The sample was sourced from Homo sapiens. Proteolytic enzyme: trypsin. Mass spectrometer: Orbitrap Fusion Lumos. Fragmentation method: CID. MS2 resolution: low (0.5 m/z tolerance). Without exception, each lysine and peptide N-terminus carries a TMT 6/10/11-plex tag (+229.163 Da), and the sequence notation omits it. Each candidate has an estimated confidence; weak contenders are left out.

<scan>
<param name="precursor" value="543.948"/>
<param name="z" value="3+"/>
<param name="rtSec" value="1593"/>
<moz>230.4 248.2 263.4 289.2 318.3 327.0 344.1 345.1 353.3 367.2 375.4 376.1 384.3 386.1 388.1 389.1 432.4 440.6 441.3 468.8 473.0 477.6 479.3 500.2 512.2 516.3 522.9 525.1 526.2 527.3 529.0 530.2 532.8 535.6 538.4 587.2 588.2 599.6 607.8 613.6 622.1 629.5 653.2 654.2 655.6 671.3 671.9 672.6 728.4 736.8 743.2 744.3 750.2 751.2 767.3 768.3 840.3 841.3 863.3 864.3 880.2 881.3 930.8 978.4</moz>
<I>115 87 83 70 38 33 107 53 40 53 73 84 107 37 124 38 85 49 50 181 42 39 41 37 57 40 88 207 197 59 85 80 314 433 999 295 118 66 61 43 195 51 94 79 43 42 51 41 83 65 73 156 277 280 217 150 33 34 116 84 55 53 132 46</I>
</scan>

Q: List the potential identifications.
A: ENNYLNQHVNR, almost certain, 99%

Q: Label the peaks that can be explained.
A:
289.2 → y2
388.1 → y3
525.1 → y4
653.2 → y5
327.0 → y5++
767.3 → y6
384.3 → y6++
440.6 → y7++
587.2 → b3
750.2 → b4
863.3 → b5
622.1 → b8++
671.3 → b9++
728.4 → b10++
389.1 → y3 M+1
588.2 → b3 M+1

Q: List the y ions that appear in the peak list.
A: y2, y3, y4, y5, y6 and y7.

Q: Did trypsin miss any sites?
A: No.